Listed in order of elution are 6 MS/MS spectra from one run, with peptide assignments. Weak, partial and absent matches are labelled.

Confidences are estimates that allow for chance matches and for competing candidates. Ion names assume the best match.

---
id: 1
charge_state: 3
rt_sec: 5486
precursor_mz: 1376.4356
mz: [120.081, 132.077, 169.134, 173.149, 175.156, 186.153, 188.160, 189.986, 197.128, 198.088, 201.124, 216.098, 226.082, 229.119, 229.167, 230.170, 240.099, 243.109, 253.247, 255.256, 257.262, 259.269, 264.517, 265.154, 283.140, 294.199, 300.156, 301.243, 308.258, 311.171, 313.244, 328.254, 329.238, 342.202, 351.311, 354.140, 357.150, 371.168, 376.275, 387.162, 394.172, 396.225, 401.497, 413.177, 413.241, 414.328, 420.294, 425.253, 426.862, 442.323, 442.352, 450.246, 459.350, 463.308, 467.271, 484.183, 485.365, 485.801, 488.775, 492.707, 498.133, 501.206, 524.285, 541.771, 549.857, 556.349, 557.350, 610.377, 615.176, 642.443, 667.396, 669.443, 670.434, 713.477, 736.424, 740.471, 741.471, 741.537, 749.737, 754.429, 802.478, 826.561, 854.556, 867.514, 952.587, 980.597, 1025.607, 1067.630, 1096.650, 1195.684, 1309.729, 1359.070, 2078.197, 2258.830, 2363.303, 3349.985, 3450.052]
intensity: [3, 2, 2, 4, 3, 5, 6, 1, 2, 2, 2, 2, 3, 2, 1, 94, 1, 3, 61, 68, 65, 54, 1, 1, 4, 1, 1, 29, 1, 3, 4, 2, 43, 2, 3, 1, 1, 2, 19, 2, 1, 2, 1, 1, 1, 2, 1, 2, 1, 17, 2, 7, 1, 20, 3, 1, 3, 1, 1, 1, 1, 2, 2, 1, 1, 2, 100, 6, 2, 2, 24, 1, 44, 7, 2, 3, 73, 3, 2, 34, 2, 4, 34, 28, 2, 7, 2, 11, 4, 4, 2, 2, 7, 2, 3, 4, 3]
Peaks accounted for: {"y1 +K[+229.1629]": 376.275, "y2 +S": 463.308, "y3 +F": 610.377, "y4 +G": 667.396, "y5 +S": 754.429, "y6 +L": 867.514, "y7 +I": 980.597, "y8 +S": 1067.630, "y9 +Q": 1195.684, "b1 +[+229.1629]-V": 329.238, "b2 +L": 442.323, "b3 +D": 557.350, "b4 +L": 670.434, "b5 +A": 741.471, "b6 +I": 854.556, "b17": 2078.197, "y5-H2O": 736.424, "y6-H2O²⁺": 425.253, "a1": 301.243, "a2": 414.328, "a4": 642.443, "a5": 713.477, "a6": 826.561, "int. PV-CO": 169.134, "int. PV": 197.128, "int. QS-H2O": 198.088, "int. LS": 201.124, "int. QS": 216.098, "int. LD": 229.119, "int. NQ": 243.109, "int. PGQ": 283.140, "int. DLA": 300.156, "int. PVN": 311.171, "int. LDL": 342.202, "int. NQN": 357.150, "int. QNQ": 371.168, "int. SGNQ": 387.162, "int. PGQI": 396.225, "int. LDLA": 413.241, "int. PVNR": 467.271, "int. PGQIQ": 524.285, "imm(F)": 120.081, "whole tag": 230.170}
Peptide: [+229.1629]-VLDLAIPVNRPGQIQSFLLSGNQNQQSILSGFSK[+229.1629]
Certainty: low
Alternative assignments: [+229.1629]-VLDLAIPVNRPGQLQSFLLSGNQNQQSILSGFSK[+229.1629] (low)
These differ only by I and L, which have the same mass.
Observed mass: 4126.285 Da

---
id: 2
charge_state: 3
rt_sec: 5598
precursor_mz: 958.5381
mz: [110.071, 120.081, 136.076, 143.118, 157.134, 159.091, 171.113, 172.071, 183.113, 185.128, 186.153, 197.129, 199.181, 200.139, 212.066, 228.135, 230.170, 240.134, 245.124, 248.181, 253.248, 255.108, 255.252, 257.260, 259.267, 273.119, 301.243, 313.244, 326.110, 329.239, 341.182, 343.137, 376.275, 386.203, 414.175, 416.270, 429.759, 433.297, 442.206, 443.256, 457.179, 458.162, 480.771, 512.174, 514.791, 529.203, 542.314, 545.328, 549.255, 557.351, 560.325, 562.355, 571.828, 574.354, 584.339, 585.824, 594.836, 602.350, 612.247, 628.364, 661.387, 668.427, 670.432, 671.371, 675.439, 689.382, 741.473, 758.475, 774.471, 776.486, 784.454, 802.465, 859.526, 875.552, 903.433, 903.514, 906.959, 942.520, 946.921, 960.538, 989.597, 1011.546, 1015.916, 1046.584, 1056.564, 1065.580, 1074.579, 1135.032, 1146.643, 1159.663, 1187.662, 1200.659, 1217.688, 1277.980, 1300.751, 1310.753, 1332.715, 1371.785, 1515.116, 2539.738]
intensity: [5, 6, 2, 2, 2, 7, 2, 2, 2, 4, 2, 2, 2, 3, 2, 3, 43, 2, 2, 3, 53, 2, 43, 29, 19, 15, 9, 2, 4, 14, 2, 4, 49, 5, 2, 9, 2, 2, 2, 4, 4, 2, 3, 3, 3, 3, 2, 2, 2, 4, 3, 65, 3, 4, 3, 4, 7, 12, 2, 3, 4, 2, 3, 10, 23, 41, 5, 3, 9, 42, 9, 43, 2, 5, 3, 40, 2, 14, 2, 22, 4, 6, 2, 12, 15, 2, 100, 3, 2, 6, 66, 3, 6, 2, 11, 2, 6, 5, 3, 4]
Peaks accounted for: {"y1 +K[+229.1629]": 376.275, "y2 +W": 562.355, "y3 +L": 675.439, "y4 +T": 776.486, "y5 +V": 875.552, "y6 +N": 989.597, "y9 +GGN": 1217.688, "y10 +D": 1332.715, "b1 +[+229.1629]-V": 329.239, "b2 +S": 416.270, "b3 +W": 602.350, "b4 +S": 689.382, "b5 +L": 802.465, "b6 +T": 903.514, "b7 +G": 960.538, "b8 +N": 1074.579, "b9 +I": 1187.662, "b10 +L": 1300.751, "b11 +A": 1371.785, "y2-NH3": 545.328, "y4-H2O": 758.475, "y8-H2O²⁺": 571.828, "y9-NH3": 1200.659, "b3-H2O": 584.339, "b4-H2O": 671.371, "b5-H2O": 784.454, "b7-H2O": 942.520, "b8-H2O": 1056.564, "a1": 301.243, "a3": 574.354, "a4": 661.387, "a5": 774.471, "a8": 1046.584, "a9": 1159.663, "int. AV-CO": 143.118, "int. LA-CO": 157.134, "int. AV": 171.113, "int. GN": 172.071, "int. LA": 185.128, "int. NI-CO": 200.139, "int. NI": 228.135, "int. TGN-H2O": 255.108, "int. TGN": 273.119, "int. GGNN": 343.137, "int. LTGN": 386.203, "imm(W)": 159.091, "whole tag": 230.170}
Peptide: [+229.1629]-VSWSLTGNILAVADGGNNVTLWK[+229.1629]
Certainty: high
Chemical formula: C125[13C]8H211N31[15N]2O37 | Mass error: +2.5 ppm | Intensity explained: 73% | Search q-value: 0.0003 | Observed mass: 2872.592 Da | Stretches of unproven order: V12-A13, G15-N17

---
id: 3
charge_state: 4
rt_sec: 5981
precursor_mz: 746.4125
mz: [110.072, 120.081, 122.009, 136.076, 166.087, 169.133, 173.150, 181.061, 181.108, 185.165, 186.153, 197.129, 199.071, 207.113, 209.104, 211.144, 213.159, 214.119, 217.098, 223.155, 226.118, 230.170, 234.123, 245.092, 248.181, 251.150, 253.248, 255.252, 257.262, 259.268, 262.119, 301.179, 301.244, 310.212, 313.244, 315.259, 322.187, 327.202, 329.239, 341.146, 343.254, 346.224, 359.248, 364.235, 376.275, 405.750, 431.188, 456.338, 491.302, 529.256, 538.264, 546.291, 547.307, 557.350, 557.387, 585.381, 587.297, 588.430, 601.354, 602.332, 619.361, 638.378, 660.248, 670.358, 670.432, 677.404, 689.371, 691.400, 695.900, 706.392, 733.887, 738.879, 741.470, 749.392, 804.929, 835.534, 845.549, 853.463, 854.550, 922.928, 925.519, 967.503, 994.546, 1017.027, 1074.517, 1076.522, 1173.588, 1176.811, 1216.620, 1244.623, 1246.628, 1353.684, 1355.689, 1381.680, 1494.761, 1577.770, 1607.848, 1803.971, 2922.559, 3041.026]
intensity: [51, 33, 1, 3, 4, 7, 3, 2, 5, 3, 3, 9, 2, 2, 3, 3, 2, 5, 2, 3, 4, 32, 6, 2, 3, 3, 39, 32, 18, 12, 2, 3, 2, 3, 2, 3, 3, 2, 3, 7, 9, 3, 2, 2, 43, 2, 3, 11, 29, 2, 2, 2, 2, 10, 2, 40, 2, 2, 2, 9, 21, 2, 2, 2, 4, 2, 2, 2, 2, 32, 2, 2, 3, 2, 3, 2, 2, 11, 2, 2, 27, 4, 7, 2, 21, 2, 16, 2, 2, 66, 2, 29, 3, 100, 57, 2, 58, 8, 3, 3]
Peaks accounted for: {"y1 +K[+229.1629]": 376.275, "y2 +D": 491.302, "y3 +Q": 619.361, "y4 +S": 706.392, "y5 +F": 853.463, "y6 +N": 967.503, "b1 +[+229.1629]-L": 343.254, "b2 +L": 456.338, "b3 +E": 585.381, "b6 +PQD": 925.519, "b7 +C[+45.9877]": 1074.517, "b8 +V": 1173.588, "b9 +A": 1244.623, "b10 +H": 1381.680, "b11 +I": 1494.761, "b12 +L": 1607.848, "b14 +PV": 1803.971, "y1-NH3": 359.248, "y3-H2O": 601.354, "y3-NH3": 602.332, "y3-H2O²⁺": 301.179, "y4-NH3": 689.371, "b11-H2O²⁺": 738.879, "a1": 315.259, "a3": 557.387, "a9": 1216.620, "a10": 1353.684, "int. PV-CO": 169.133, "int. AH-CO": 181.108, "int. VI-CO": 185.165, "int. PV": 197.129, "int. AH": 209.104, "int. LP": 211.144, "int. VI": 213.159, "int. VN": 214.119, "int. HI-CO": 223.155, "int. PQ": 226.118, "int. NF-CO": 234.123, "int. HI": 251.150, "int. NF": 262.119, "int. LPV": 310.212, "int. AHI": 322.187, "int. IVN": 327.202, "int. PQD": 341.146, "int. HIL": 364.235, "int. PQDC[+45.9877]VA": 660.248, "imm(H)": 110.072, "imm(F)": 120.081, "whole tag": 230.170}
Peptide: [+229.1629]-LLEPQDC[+45.9877]VAHILPVIVNFSQDK[+229.1629]
Certainty: fairly high
Observed mass: 2981.621 Da

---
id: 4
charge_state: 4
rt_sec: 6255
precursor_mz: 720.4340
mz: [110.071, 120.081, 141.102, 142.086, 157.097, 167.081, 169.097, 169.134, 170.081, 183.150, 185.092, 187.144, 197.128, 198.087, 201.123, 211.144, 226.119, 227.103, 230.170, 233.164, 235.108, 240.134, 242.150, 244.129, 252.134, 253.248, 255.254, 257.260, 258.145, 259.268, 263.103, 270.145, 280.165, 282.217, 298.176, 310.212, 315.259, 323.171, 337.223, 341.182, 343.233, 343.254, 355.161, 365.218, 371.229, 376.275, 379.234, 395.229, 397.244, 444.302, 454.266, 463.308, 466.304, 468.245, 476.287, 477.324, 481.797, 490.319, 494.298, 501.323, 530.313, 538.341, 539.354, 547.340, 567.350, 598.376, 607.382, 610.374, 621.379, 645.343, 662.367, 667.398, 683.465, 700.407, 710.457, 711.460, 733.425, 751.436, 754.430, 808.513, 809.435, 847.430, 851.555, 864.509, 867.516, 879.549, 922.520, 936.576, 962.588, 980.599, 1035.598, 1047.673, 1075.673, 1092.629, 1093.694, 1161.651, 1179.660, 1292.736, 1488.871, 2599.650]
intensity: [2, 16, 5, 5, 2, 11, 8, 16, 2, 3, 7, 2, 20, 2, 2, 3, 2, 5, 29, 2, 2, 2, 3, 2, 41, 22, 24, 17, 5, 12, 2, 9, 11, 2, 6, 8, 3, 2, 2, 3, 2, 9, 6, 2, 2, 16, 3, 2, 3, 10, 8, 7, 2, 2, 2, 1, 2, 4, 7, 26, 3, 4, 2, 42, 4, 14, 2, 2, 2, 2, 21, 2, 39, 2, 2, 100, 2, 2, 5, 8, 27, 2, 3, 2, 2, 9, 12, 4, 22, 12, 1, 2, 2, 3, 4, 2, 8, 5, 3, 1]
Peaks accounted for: {"y1 +K[+229.1629]": 376.275, "y2 +N": 490.319, "y3 +G": 547.340, "y4 +D": 662.367, "y5 +F": 809.435, "y6 +I": 922.520, "y7 +I": 1035.598, "y8 +G": 1092.629, "y9 +S": 1179.660, "y10 +I": 1292.736, "y12 +PV": 1488.871, "b1 +[+229.1629]-L": 343.254, "b2 +T": 444.302, "b3 +G": 501.323, "b4 +P": 598.376, "b5 +L": 711.460, "b6 +P": 808.513, "b7 +A": 879.549, "b8 +T": 980.599, "y3-NH3": 530.313, "y4-NH3": 645.343, "y4-NH3²⁺": 323.171, "y9-H2O": 1161.651, "b8-H2O": 962.588, "b9-H2O": 1075.673, "a1": 315.259, "a5": 683.465, "a7": 851.555, "int. PA-CO": 141.102, "int. PS-CO": 157.097, "int. PS-H2O": 167.081, "int. PA": 169.097, "int. PV-CO": 169.134, "int. PL-CO": 183.150, "int. PS": 185.092, "int. PV": 197.128, "int. SL": 201.123, "int. PL": 211.144, "int. FD-CO": 235.108, "int. ISG-H2O": 240.134, "int. PAT-H2O": 252.134, "int. ISG": 258.145, "int. FD": 263.103, "int. PAT": 270.145, "int. LPS-H2O": 280.165, "int. LPS": 298.176, "int. LPV": 310.212, "int. GPLP": 365.218, "int. ISGI": 371.229, "int. PLPA": 379.234, "int. PSLP": 395.229, "int. SLPV": 397.244, "int. PVISG": 454.266, "int. PSLPV": 494.298, "int. PVISGI": 567.350, "int. PSLPVI": 607.382, "imm(F)": 120.081, "whole tag": 230.170}
Peptide: [+229.1629]-LTGPLPATLPSLPVISGIIFDGNK[+229.1629]
Certainty: high
Chemical formula: C129[13C]8H226N28[15N]2O36 | Mass error: +2.9 ppm | Intensity explained: 79% | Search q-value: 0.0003 | Observed mass: 2877.707 Da | Stretches of unproven order: L9-L12, P13-V14

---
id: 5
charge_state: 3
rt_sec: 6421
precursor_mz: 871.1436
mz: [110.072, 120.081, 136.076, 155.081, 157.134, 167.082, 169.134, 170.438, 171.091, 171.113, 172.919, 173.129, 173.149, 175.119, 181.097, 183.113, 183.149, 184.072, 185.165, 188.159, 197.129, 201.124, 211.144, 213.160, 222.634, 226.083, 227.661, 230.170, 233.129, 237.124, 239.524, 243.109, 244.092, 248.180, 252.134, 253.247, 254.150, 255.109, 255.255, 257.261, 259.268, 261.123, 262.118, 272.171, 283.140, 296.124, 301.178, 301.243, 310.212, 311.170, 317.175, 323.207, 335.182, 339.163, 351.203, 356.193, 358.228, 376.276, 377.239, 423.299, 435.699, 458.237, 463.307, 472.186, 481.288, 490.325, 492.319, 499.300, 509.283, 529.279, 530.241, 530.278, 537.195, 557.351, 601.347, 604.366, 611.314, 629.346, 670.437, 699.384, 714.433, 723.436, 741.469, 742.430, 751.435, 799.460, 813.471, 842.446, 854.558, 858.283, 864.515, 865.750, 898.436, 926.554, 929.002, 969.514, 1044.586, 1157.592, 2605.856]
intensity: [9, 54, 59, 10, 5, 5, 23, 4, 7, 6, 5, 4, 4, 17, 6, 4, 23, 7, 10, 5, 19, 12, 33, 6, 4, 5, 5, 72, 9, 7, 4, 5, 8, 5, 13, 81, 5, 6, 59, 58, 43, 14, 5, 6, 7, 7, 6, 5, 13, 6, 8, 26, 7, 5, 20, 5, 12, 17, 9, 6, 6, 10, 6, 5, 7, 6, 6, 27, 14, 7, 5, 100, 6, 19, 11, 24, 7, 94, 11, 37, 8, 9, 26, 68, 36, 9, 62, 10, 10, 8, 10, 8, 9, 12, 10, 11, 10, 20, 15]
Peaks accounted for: {"y1 +R": 175.119, "y3²⁺ +GE": 181.097, "y4 +P": 458.237, "y6 +QL": 699.384, "y10": 1157.592, "b1 +[+229.1629]-F": 377.239, "b2 +I": 490.325, "b3 +N": 604.366, "b4 +F": 751.435, "b5 +I": 864.515, "a4": 723.436, "imm(F)": 120.081, "imm(Y)": 136.076, "whole tag": 230.170}
Peptide: [+229.1629]-FINFINSYIIPVFDQLPGER
Certainty: high
Chemical formula: C122[13C]4H188N27[15N]O32 | Mass error: +1.6 ppm | Intensity explained: 22% | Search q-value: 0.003 | Observed mass: 2610.409 Da | Stretches of unproven order: N6-I10, P11-D14, Q15-L16, G18-E19

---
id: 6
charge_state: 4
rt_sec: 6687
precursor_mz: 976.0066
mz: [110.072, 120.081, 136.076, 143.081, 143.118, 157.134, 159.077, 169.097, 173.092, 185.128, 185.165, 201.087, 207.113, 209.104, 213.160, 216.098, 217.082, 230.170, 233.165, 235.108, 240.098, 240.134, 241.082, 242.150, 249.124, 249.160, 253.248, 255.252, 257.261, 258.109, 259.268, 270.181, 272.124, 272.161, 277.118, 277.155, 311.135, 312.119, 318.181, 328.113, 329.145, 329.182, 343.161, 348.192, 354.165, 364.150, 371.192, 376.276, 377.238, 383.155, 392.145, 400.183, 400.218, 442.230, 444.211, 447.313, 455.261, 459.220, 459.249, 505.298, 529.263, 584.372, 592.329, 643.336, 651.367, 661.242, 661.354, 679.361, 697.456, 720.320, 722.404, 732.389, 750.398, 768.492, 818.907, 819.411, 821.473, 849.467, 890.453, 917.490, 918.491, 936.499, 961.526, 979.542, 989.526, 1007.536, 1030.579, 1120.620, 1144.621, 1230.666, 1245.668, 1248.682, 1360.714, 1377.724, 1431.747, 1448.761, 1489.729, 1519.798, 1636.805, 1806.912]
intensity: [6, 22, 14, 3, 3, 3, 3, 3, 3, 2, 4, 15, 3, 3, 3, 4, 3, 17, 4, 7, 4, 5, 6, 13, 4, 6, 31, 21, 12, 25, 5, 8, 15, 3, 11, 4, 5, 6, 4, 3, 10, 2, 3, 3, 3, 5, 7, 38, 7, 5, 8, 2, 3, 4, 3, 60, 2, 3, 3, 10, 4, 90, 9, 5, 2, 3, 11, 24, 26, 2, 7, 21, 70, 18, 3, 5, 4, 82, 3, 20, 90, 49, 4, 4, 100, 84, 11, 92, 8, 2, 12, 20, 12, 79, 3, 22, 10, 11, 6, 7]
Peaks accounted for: {"y1 +K[+229.1629]": 376.276, "y2 +A": 447.313, "y3 +H": 584.372, "y4 +I": 697.456, "y5 +A": 768.492, "y6 +C[+45.9877]": 917.490, "y6²⁺": 459.249, "y7 +L": 1030.579, "y8 +N": 1144.621, "y9 +T": 1245.668, "y11 +ED": 1489.729, "y12 +F": 1636.805, "y12²⁺": 818.907, "y14 +GL": 1806.912, "b1 +[+229.1629]-F": 377.238, "b2 +Q": 505.298, "b3 +S": 592.329, "b4 +S": 679.361, "b5 +A": 750.398, "b6 +V": 849.467, "b7 +S": 936.499, "b8 +A": 1007.536, "b9 +L": 1120.620, "b10 +Q": 1248.682, "b11 +E": 1377.724, "b12 +A": 1448.761, "b13 +A": 1519.798, "b4-H2O": 661.354, "b5-H2O": 732.389, "b7-H2O": 918.491, "b8-H2O": 989.526, "b10-H2O": 1230.666, "a4": 651.367, "a5": 722.404, "a6": 821.473, "a8": 979.542, "int. AA": 143.081, "int. AL-CO": 157.134, "int. SA": 159.077, "int. EA-CO": 173.092, "int. AL": 185.128, "int. LV-CO": 185.165, "int. EA": 201.087, "int. AY-CO": 207.113, "int. HA": 209.104, "int. LV": 213.160, "int. QS": 216.098, "int. DT": 217.082, "int. AY": 235.108, "int. QE-H2O": 240.098, "int. LQ": 242.150, "int. FE-CO": 249.124, "int. YL-CO": 249.160, "int. QE": 258.109, "int. LVG": 270.181, "int. EAA": 272.124, "int. SAL": 272.161, "int. FE": 277.118, "int. YL": 277.155, "int. QEA-H2O": 311.135, "int. GLF": 318.181, "int. QEA": 329.145, "int. TNL": 329.182, "int. AAEA": 343.161, "int. AYL": 348.192, "int. EAY": 364.150, "int. LQE": 371.192, "int. FED": 392.145, "int. QEAA": 400.183, "int. SALQ": 400.218, "int. ALQE": 442.230, "int. DTNL": 444.211, "imm(H)": 110.072, "imm(F)": 120.081, "imm(Y)": 136.076, "whole tag": 230.170}
Peptide: [+229.1629]-FQSSAVSALQEAAEAYLVGLFEDTNLC[+45.9877]AIHAK[+229.1629]
Certainty: fairly high
Observed mass: 3899.997 Da

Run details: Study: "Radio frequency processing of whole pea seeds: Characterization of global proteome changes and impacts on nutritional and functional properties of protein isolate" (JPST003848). The sample was sourced from Lathyrus oleraceus subsp. oleraceus. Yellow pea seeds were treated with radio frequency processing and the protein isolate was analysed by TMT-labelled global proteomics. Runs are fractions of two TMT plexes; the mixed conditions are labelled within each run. Experimental condition: material: seed protein isolate. Digestion protease: trypsin. Measured on Q Exactive.